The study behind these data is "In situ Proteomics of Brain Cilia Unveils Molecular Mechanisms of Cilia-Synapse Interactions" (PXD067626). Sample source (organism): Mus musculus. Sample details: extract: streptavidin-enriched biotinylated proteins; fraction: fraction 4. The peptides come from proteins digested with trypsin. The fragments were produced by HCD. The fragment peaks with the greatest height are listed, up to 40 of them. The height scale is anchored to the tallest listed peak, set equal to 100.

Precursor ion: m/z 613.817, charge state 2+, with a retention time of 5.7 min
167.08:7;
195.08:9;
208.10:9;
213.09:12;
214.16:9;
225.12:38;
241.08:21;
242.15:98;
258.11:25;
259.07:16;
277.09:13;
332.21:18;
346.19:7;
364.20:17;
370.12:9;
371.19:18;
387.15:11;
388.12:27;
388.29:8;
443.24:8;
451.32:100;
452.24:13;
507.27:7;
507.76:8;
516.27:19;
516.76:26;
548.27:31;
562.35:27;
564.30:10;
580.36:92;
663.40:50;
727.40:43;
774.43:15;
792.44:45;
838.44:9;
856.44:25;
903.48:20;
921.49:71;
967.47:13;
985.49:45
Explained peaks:
y1 451.32
y2 580.36
y3 727.40
y4 856.44
y5 985.49
b2 242.15
b3 371.19
y2-H2O 562.35
y3-CH4SO 663.40
y4-CH4SO 792.44
y4-H2O 838.44
y5-CH4SO 921.49
y5-H2O 967.47
y6-H2O++ 548.27
b2-NH3 225.12
a2 214.16
internal QE 258.11
internal EM(ox)-H2O 259.07
internal EM(ox) 277.09
internal QEE 387.15
Interpretation: IQEEM(ox)EK(tmtpro) (near certain, 99%)
Intensity explained: 74%
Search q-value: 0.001
Species: Mus musculus
Order taken from the database: I1-Q2